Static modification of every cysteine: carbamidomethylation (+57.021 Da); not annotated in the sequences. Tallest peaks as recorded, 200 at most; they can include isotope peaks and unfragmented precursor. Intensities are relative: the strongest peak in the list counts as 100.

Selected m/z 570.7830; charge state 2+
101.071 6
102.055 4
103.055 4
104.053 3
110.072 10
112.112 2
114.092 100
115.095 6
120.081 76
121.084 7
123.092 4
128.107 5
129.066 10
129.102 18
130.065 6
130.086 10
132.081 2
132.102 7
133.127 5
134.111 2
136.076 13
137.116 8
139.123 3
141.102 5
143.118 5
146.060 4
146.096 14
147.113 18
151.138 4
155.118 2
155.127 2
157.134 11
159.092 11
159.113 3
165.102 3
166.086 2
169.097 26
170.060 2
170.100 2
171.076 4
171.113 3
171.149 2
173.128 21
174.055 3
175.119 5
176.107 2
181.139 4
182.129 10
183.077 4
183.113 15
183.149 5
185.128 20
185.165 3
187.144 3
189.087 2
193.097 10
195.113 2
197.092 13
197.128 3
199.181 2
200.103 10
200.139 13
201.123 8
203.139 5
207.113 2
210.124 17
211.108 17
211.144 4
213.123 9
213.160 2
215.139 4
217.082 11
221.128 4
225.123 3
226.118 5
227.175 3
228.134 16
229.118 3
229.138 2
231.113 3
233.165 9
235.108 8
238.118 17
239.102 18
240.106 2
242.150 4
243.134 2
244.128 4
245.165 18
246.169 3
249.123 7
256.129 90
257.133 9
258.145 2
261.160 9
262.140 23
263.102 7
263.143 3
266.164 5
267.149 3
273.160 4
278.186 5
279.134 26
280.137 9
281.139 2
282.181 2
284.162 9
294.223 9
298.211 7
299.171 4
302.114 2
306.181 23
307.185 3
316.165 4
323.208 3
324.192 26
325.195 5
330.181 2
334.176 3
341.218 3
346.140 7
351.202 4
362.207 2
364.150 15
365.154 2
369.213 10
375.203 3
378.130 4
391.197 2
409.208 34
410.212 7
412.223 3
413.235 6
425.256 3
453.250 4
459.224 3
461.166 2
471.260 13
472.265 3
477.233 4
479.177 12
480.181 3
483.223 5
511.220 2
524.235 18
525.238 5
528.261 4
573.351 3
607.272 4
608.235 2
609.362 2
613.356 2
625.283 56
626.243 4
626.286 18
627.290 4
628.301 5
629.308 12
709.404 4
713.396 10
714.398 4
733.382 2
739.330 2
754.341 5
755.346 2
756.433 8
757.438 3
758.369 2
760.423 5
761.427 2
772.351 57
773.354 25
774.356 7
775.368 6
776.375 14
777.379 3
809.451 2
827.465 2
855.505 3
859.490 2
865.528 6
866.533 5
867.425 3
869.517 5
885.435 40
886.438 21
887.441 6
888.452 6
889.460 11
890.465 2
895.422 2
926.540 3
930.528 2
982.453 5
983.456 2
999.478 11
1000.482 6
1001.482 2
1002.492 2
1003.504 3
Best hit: [+42.0106]-VNLFTDFDK 0.99
Mods: acetylation on the N-terminus
Monoisotopic mass: 1139.5499 Da
Precursor mass error: +1.4 ppm
Explained intensity: 53%
Bonds covered: 8 of 8
Species: Homo sapiens
Neutral mass: 1139.551 Da
Fragment annotation: y(1) (147.11) | y(2) (262.14) | y(3) (409.21) | y(4) (524.24) | y(5) (625.28) | y(6) (772.35) | y(7) (885.44) | y(8) (999.48) | b(2) (256.13) | b(3) (369.21) | y(1)-H2O (129.10) | y(1)-NH3 (130.09) | y(2)-H2O (244.13) | y(3)-H2O (391.20) | y(5)-H2O (607.27) | y(6)-H2O (754.34) | y(7)-H2O (867.43) | y(8)-NH3 (982.45) | b(2)-H2O (238.12) | b(2)-NH3 (239.10) | b(3)-H2O (351.20) | a(1) (114.09) | a(2) (228.13) | a(3) (341.22) | int TD-CO (189.09) | int TD (217.08) | int FT-CO (221.13) | int FT-H2O (231.11) | int LF-CO (233.17) | int DF-CO (235.11) | int FT (249.12) | int LF (261.16) | int DF (263.10) | int FTD-H2O (346.14) | int LFT (362.21) | int FTD (364.15) | int NLF (375.20) | int DFD (378.13) | int LFTD (477.23) | int TDFD (479.18) | int FTDF (511.22) | Imm-F (120.08) | a(1) isotope (115.10) | Imm-F isotope (121.08) | a(2) isotope (229.14) | b(2)-NH3 isotope (240.11) | b(2) isotope (257.13) | y(2) isotope (263.14) | int FTD isotope (365.15) | y(3) isotope (410.21) | int TDFD isotope (480.18) | y(4) isotope (525.24) | y(5) isotope (626.29) | y(5) 2nd isotope (627.29) | y(6)-H2O isotope (755.35) | y(6) isotope (773.35) | y(6) 2nd isotope (774.36) | y(7) isotope (886.44) | y(7) 2nd isotope (887.44) | y(7) 3rd isotope (888.45) | y(8)-NH3 isotope (983.46) | y(8) isotope (1000.48) | y(8) 2nd isotope (1001.48) | y(8) 3rd isotope (1002.49)

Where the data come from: Biological source: Homo sapiens. Conditions of this sample: strain: SH-SY5Y; material: cells; genotype: tetracycline-inducible TrkA expression, induced; treatment: NGF, unstimulated control (SILAC mix); method: Q Exactive, triple SILAC labelling; extract: whole proteome, fractionated; silac time points: 0, 24, 48 h; fraction: F3. The enzyme used for digestion was trypsin. The experiment used HCD for fragmentation.